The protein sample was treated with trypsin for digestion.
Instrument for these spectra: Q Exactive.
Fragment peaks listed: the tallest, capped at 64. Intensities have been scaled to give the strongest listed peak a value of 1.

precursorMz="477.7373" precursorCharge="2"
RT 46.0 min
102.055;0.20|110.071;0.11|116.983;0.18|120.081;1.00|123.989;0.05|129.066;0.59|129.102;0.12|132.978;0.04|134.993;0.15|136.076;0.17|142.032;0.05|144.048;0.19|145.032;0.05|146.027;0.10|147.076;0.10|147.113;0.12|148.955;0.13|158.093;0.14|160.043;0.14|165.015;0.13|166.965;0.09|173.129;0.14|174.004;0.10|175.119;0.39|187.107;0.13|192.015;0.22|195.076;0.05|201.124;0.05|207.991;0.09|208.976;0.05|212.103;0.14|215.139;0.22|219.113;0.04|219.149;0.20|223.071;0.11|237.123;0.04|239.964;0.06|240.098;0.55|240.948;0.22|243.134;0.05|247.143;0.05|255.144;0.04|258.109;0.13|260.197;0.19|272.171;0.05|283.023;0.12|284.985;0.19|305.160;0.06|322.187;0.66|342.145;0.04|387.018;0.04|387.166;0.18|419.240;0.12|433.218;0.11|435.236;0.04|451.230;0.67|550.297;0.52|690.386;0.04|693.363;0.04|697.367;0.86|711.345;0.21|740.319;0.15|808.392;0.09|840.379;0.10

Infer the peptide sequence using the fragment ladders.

Given a precursor m/z of 477.7373 and a charge of 2+, the neutral mass equals 953.460 Da.

From the C-terminus, the y series, with water plus one proton (19.018) as its origin:
y1 175.119: +156.101 = R
y2 322.187: +147.068 = F
y3 451.230: +129.043 = E
y4 550.297: +99.067 = V
y5 697.367: +147.070 = F
From the last y ion to the whole peptide (MH+): 257.10 = perhaps A + W, or C(+57.02) + P, or E + Q (order unknown)

That gives [257.10 Da]FVEFR; these steps do not settle the rest.

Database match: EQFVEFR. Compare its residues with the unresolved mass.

EQ weighs 257.101, for the gap of 257.10.
Whole peptide: calculated 953.461 Da, measured 953.460.

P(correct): 0.99
Assigned peaks:
102.055  a1
120.081  immonium F
158.093  y1-NH3
175.119  y1
219.149  int FV-CO
240.098  b2-H2O
247.143  int FV
258.109  b2
305.160  y2-NH3
322.187  y2
387.166  b3-H2O
433.218  y3-H2O
451.230  y3
550.297  y4
697.367  y5
808.392  y6-NH3